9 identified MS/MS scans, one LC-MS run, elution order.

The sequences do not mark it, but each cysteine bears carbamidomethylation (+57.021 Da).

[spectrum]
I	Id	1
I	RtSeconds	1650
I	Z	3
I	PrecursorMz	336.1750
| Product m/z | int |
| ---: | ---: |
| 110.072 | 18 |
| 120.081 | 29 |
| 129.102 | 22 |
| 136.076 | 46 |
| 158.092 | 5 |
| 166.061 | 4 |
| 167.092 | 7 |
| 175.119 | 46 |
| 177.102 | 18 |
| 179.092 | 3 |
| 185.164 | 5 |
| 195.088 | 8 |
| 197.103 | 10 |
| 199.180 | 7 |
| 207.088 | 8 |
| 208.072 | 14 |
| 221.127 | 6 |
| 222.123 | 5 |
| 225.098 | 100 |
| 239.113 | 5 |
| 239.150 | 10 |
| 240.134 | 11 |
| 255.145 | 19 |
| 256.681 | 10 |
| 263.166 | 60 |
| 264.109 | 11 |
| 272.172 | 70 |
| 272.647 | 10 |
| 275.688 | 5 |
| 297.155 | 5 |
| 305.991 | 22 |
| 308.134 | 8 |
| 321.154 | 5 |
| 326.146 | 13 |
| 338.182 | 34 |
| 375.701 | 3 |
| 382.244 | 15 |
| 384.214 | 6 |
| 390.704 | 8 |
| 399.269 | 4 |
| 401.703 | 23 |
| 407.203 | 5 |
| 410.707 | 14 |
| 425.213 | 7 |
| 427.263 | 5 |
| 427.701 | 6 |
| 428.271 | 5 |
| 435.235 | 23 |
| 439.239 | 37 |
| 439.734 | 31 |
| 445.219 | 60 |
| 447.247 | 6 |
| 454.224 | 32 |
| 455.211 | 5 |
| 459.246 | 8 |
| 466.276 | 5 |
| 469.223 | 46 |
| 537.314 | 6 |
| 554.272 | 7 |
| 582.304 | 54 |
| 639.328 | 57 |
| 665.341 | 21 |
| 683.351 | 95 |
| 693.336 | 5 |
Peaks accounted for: 110.07 = imm(H), 120.08 = imm(F), 136.08 = imm(Y), 158.09 = y_1-NH3, 175.12 = y_1, 197.10 = internal SH-CO, 207.09 = internal SH-H2O, 225.10 = internal SH, 239.11 = internal HT, 255.15 = y_2-NH3, 272.17 = y_2, 308.13 = internal SHT-H2O, 326.15 = internal SHT, 401.70 = y_6-H2O 2+, 407.20 = b_4-H2O, 410.71 = y_6 2+, 425.21 = b_4, 435.24 = y_3, 445.22 = y_7-H2O 2+, 454.22 = y_7 2+, 554.27 = b_5-H2O, 582.30 = y_4, 665.34 = y_5-H2O, 683.35 = y_5
Top hit: VSHTFYPR, probability 99%

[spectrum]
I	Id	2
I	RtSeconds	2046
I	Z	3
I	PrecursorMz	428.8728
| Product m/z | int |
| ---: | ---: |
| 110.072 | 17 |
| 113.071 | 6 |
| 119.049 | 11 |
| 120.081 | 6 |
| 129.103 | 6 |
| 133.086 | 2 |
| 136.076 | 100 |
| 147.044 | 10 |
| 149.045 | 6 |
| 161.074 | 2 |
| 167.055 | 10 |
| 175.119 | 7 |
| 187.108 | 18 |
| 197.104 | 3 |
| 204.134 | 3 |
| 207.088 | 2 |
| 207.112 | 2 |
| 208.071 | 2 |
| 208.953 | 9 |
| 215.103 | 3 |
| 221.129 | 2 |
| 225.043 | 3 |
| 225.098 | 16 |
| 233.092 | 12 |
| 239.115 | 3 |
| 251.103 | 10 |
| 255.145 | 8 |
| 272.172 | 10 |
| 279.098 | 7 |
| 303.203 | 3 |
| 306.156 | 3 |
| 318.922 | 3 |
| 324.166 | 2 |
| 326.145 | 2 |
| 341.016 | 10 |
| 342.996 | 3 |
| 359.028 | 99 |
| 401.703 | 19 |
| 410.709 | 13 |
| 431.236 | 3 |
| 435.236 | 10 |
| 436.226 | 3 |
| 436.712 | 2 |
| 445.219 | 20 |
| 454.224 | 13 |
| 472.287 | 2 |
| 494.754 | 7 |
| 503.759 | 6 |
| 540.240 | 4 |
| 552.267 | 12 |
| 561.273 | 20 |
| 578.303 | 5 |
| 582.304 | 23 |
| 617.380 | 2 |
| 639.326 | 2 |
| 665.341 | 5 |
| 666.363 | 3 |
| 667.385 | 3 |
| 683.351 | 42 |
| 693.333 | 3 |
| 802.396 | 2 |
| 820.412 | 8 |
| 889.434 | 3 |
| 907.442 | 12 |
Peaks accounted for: 110.07 = imm(H), 120.08 = imm(F), 136.08 = imm(Y), 175.12 = y_1, 187.11 = internal VS, 197.10 = internal SH-CO, 207.09 = internal SH-H2O, 215.10 = internal DV, 225.10 = internal SH, 239.12 = internal HT, 251.10 = a_2, 255.15 = y_2-NH3, 272.17 = y_2, 279.10 = b_2, 306.16 = internal VSH-H2O, 324.17 = internal VSH, 326.15 = internal SHT, 401.70 = y_6-H2O 2+, 410.71 = y_6 2+, 435.24 = y_3, 445.22 = y_7-H2O 2+, 454.22 = y_7 2+, 494.75 = y_8-H2O 2+, 503.76 = y_8 2+, 552.27 = y_9-H2O 2+, 561.27 = y_9 2+, 582.30 = y_4, 665.34 = y_5-H2O, 683.35 = y_5, 802.40 = y_6-H2O, 820.41 = y_6, 889.43 = y_7-H2O, 907.44 = y_7
Top hit: YDVSHTFYPR, probability 99%

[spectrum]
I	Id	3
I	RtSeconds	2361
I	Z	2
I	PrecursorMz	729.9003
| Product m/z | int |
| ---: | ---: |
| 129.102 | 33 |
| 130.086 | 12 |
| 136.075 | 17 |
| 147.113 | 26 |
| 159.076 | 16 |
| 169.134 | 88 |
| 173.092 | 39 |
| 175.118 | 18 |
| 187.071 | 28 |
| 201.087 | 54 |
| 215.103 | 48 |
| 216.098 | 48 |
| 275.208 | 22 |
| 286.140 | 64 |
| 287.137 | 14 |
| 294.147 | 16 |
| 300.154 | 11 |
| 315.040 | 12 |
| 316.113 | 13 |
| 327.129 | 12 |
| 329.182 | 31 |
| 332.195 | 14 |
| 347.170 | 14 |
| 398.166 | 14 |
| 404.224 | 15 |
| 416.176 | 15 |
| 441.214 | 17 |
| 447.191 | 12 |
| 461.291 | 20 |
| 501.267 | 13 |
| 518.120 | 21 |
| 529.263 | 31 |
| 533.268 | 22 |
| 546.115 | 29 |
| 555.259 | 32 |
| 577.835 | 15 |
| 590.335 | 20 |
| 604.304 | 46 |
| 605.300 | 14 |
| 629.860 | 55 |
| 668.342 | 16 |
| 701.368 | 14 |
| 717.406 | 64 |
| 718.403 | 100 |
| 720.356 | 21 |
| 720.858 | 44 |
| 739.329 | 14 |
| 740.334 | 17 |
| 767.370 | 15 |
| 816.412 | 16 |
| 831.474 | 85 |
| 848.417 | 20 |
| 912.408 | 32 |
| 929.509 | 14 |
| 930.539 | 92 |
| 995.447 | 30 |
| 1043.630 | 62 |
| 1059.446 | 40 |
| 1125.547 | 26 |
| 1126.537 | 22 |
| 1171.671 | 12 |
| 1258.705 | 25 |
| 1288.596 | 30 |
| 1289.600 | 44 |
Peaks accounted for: 129.10 = y_1-H2O, 130.09 = y_1-NH3, 147.11 = y_1, 173.09 = a_2, 201.09 = b_2, 275.21 = y_2, 329.18 = internal SQL, 398.17 = b_4-H2O, 416.18 = b_4, 461.29 = y_3, 501.27 = a_5, 529.26 = b_5, 577.84 = y_9-NH3 2+, 590.34 = y_4, 629.86 = y_10 2+, 701.37 = y_5-NH3, 718.40 = y_5, 831.47 = y_6, 930.54 = y_7, 1043.63 = y_8, 1171.67 = y_9, 1258.71 = y_10
Top hit: AESQLVLQEWKK, probability 99%

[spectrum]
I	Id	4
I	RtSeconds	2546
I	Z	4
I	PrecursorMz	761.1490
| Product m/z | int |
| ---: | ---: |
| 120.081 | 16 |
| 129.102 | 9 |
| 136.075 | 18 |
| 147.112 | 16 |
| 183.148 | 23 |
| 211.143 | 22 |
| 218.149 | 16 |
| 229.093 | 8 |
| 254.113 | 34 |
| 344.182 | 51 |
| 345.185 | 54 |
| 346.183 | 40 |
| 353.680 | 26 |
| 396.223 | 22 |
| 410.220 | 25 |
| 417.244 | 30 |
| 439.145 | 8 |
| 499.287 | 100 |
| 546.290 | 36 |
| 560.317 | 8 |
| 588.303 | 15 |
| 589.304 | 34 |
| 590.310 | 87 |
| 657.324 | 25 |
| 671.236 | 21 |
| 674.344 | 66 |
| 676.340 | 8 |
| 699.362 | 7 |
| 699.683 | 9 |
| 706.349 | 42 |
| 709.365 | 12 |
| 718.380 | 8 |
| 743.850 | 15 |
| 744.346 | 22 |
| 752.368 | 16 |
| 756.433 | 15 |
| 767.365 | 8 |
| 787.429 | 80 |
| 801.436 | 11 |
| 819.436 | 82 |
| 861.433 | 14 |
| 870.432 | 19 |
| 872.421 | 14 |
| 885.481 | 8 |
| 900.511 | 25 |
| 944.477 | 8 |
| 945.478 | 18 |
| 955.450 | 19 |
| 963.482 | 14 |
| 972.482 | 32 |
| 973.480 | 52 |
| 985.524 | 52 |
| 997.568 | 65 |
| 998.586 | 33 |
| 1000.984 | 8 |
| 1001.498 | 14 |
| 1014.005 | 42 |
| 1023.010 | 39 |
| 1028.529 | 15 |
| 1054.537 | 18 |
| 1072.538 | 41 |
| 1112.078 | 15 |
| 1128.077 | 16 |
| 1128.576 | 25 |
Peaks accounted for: 120.08 = imm(F), 129.10 = y_1-H2O, 147.11 = y_1, 183.15 = a_2, 211.14 = b_2, 218.15 = y_2, 417.24 = y_4, 499.29 = y_9 2+, 546.29 = y_5, 657.32 = y_6-NH3, 674.34 = y_6, 718.38 = b_6, 787.43 = y_7, 861.43 = b_15-H2O 2+, 870.43 = b_15 2+, 900.51 = y_8, 944.48 = y_25 3+, 963.48 = b_17-H2O 2+, 972.48 = b_17 2+, 985.52 = y_18 2+, 997.57 = y_9, 1014.01 = b_18-H2O 2+, 1023.01 = b_18 2+, 1054.54 = b_9-H2O, 1072.54 = b_9, 1128.08 = b_20 2+, 1128.58 = b_20 2+ isotope
Top hit: PLQHELPAWSERPPTFGTPLLQEAQAK, probability 99%

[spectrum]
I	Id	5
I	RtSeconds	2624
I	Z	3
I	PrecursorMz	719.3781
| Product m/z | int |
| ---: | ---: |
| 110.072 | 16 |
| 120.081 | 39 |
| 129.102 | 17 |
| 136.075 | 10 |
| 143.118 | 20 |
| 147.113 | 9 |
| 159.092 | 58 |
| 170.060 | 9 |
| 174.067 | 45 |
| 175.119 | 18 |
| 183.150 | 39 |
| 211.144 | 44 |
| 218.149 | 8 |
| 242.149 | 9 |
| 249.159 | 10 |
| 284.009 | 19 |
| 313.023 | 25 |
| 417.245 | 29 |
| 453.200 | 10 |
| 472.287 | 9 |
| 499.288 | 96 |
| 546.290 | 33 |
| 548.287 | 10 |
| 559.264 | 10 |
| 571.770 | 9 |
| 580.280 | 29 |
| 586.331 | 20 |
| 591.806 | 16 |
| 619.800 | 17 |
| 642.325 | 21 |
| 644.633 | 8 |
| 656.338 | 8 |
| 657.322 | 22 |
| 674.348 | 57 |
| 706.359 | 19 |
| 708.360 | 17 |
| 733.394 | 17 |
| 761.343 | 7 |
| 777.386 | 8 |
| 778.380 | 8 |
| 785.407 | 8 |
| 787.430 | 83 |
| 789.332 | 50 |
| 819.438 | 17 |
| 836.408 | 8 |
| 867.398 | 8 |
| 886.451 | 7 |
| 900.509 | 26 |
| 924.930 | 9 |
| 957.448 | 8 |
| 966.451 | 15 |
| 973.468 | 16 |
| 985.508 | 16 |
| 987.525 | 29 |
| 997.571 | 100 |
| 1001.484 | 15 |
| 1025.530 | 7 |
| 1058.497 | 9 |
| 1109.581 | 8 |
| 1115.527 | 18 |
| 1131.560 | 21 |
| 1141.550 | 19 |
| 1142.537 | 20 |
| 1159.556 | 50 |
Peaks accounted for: 120.08 = imm(F), 129.10 = y_1-H2O, 147.11 = y_1, 159.09 = imm(W), 183.15 = internal PL-CO, 211.14 = internal PL, 218.15 = y_2, 242.15 = internal LQ, 417.25 = y_4, 499.29 = y_9 2+, 546.29 = y_5, 559.26 = b_4, 571.77 = b_10-NH3 2+, 580.28 = b_10 2+, 619.80 = b_11-H2O 2+, 656.34 = y_6-H2O, 657.32 = y_6-NH3, 674.35 = y_6, 787.43 = y_7, 836.41 = b_7-H2O, 900.51 = y_8, 985.51 = y_18 2+, 997.57 = y_9, 1001.48 = b_8, 1058.50 = b_9, 1131.56 = a_10, 1141.55 = b_10-H2O, 1142.54 = b_10-NH3, 1159.56 = b_10
Top hit: WSERPPTFGTPLLQEAQAK, probability 99%

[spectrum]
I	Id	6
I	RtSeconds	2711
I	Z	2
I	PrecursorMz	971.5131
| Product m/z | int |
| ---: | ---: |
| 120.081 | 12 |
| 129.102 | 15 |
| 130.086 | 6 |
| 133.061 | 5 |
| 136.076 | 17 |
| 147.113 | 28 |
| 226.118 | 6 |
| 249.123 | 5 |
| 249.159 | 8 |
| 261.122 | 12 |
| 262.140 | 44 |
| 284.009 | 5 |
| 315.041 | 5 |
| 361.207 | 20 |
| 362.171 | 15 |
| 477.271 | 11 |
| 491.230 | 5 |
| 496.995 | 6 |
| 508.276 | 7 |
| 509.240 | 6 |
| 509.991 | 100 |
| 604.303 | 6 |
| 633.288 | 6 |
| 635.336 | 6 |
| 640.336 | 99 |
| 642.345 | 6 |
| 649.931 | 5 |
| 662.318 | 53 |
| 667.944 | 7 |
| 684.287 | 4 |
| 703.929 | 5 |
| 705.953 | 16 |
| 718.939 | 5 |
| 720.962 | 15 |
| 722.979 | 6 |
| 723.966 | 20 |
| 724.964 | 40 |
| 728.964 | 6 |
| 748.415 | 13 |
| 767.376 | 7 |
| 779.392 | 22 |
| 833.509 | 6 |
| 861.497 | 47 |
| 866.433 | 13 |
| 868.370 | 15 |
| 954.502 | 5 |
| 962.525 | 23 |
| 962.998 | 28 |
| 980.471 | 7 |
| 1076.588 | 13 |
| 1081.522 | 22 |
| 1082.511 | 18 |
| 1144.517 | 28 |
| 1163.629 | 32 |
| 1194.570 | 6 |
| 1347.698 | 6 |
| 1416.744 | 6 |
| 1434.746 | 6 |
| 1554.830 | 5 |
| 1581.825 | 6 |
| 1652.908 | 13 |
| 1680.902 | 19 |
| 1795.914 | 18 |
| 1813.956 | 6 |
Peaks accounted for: 120.08 = imm(F), 129.10 = y_1-H2O, 130.09 = y_1-NH3, 147.11 = y_1, 262.14 = y_2, 361.21 = y_3, 362.17 = internal FVD, 508.28 = y_4, 633.29 = internal PSSFVD, 635.34 = b_5, 748.42 = b_6, 779.39 = y_7, 833.51 = a_7, 861.50 = b_7, 866.43 = y_8, 963.00 = p-NH3 2+, 980.47 = y_9, 1076.59 = b_9, 1081.52 = y_10, 1163.63 = b_10, 1347.70 = b_12, 1416.74 = b_13-H2O, 1434.75 = b_13, 1581.83 = b_14, 1680.90 = b_15, 1795.91 = b_16
Top hit: [Carbamyl]-GKKMFLITNSPSSFVDK, probability 99%

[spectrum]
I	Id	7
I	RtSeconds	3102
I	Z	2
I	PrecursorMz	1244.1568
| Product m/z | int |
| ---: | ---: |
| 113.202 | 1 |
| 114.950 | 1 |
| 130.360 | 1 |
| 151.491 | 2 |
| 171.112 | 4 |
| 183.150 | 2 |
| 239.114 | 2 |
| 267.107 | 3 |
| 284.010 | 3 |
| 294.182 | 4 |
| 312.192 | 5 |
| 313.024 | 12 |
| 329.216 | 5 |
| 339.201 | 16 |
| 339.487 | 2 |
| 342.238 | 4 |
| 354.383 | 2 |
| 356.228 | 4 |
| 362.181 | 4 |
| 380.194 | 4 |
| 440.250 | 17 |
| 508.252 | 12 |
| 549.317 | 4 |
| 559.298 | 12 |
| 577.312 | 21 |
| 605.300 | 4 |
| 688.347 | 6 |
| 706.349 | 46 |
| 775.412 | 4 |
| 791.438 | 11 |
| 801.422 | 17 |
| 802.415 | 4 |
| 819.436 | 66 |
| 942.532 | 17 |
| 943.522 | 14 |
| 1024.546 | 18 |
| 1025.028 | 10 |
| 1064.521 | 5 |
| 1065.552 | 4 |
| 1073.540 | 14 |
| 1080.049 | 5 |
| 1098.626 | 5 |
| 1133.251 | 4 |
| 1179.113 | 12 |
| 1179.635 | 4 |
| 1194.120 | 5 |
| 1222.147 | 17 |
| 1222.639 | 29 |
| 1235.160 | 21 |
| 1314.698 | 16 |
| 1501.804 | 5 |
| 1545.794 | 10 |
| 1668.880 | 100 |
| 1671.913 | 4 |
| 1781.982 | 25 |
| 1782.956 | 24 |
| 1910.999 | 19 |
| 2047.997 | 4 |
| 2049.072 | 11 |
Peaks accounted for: 171.11 = a_2, 239.11 = internal HE-CO, 267.11 = internal HE, 294.18 = b_3-H2O, 312.19 = b_3, 339.20 = internal PLQ, 342.24 = y_3, 362.18 = internal HEL-H2O, 380.19 = internal HEL, 440.25 = b_4, 508.25 = internal LQHE, 549.32 = a_5, 559.30 = b_5-H2O, 577.31 = b_5, 605.30 = internal PLQHE, 688.35 = b_6-H2O, 706.35 = b_6, 791.44 = a_7, 801.42 = b_7-H2O, 802.42 = b_7-NH3, 819.44 = b_7, 942.53 = y_9, 1024.55 = y_18 2+, 1064.52 = b_19-H2O 2+, 1073.54 = b_19 2+, 1080.05 = y_19-NH3 2+, 1098.63 = y_10, 1235.16 = p-H2O 2+, 1314.70 = y_12, 1545.79 = b_13, 1668.88 = y_15, 1781.98 = y_16, 1911.00 = y_17
Top hit: TPLQHELPAWSERPPTFGTPLL, probability 90%

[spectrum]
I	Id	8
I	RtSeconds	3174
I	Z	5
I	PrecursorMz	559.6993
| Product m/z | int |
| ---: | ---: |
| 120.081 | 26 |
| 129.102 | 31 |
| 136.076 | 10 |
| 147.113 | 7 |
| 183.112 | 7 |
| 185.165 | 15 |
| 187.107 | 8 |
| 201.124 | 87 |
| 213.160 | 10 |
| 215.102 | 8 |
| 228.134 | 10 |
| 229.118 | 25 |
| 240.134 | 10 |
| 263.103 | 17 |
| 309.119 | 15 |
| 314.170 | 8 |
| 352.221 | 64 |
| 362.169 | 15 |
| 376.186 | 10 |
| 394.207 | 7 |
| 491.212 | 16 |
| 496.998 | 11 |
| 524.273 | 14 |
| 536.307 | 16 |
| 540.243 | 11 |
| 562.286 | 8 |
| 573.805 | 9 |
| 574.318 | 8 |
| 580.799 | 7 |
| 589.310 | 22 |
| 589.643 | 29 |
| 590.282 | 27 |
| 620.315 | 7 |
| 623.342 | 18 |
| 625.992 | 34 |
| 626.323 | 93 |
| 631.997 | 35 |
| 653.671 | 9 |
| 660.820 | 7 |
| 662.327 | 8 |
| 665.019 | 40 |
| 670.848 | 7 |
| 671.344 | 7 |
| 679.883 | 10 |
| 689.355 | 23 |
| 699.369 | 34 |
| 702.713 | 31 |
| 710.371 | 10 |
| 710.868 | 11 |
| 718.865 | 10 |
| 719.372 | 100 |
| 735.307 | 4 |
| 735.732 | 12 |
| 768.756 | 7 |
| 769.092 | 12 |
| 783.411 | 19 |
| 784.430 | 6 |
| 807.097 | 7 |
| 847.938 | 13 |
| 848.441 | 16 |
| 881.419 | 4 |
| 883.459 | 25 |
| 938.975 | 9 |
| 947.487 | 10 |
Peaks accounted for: 120.08 = imm(F), 185.17 = internal VI-CO, 187.11 = internal DV-CO, 201.12 = a_2, 213.16 = internal VI, 215.10 = internal DV, 228.13 = internal VQ, 229.12 = b_2, 263.10 = internal FD, 314.17 = internal DVV, 352.22 = y_5 2+, 362.17 = internal FDV, 376.19 = b_3, 491.21 = b_4, 562.29 = a_5, 589.31 = y_14 3+, 589.64 = y_14 3+ isotope, 590.28 = b_5, 632.00 = y_15 3+, 662.33 = y_10-NH3 2+, 665.02 = y_16 3+, 670.85 = y_10 2+, 671.34 = b_6-H2O, 689.36 = b_6, 699.37 = p 4+, 702.71 = y_17 3+, 710.37 = y_11-H2O 2+, 710.87 = y_11-NH3 2+, 719.37 = y_11 2+, 735.31 = internal PNFFND, 735.73 = y_18 3+, 768.76 = y_19 3+, 769.09 = y_19 3+ isotope, 783.41 = y_12 2+, 784.43 = b_7-H2O, 807.10 = y_20 3+, 847.94 = y_13 2+, 848.44 = y_13 2+ isotope, 883.46 = y_14 2+, 938.98 = y_15-NH3 2+, 947.49 = y_15 2+
Top hit: DLFDVVIVQAEKPNFFNDKRRPF, probability 99%

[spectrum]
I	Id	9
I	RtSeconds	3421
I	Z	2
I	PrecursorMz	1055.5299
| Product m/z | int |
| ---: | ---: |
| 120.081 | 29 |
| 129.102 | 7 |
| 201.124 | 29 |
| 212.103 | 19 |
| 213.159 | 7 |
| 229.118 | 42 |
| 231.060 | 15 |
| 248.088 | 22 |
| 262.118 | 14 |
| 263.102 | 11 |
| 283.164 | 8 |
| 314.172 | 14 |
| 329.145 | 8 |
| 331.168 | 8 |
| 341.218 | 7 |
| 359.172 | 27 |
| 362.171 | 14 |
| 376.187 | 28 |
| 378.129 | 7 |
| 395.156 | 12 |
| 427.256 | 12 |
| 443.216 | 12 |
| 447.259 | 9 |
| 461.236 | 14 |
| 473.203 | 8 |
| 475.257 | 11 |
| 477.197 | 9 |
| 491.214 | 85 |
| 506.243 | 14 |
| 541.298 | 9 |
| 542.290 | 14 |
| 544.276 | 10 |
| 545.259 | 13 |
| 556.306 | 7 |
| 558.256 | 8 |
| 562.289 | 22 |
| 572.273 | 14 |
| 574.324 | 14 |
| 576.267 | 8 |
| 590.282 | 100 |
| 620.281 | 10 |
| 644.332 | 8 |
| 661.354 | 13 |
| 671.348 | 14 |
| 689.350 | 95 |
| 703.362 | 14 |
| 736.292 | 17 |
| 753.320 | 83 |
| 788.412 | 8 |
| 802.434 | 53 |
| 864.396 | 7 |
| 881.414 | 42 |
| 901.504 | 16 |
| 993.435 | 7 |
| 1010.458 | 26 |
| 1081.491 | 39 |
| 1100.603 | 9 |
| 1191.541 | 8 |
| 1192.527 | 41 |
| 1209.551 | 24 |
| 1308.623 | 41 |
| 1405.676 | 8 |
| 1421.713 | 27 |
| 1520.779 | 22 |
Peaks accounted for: 120.08 = imm(F), 201.12 = a_2, 212.10 = internal PN, 213.16 = internal VI, 229.12 = b_2, 231.06 = y_2-NH3, 248.09 = y_2, 262.12 = internal NF, 263.10 = internal FD, 314.17 = internal DVV, 329.15 = internal QAE, 341.22 = internal IVQ, 359.17 = internal PNF, 362.17 = internal FDV, 376.19 = b_3, 378.13 = y_3-NH3, 395.16 = y_3, 427.26 = internal DVVI, 461.24 = internal FDVV, 473.20 = b_4-H2O, 475.26 = internal LFDV, 491.21 = b_4, 506.24 = internal PNFF, 562.29 = a_5, 572.27 = b_5-H2O, 590.28 = b_5, 620.28 = internal PNFFN, 661.35 = a_6, 689.35 = b_6, 736.29 = y_6-NH3, 753.32 = y_6, 802.43 = b_7, 864.40 = y_7-NH3, 881.41 = y_7, 901.50 = b_8, 993.44 = y_8-NH3, 1010.46 = y_8, 1081.49 = y_9, 1100.60 = b_10, 1191.54 = y_10-H2O, 1192.53 = y_10-NH3, 1209.55 = y_10, 1308.62 = y_11, 1421.71 = y_12, 1520.78 = y_13
Top hit: DLFDVVIVQAEKPNFFND, probability 99%

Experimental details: The sample was obtained from Homo sapiens. Peptide fragmentation: HCD.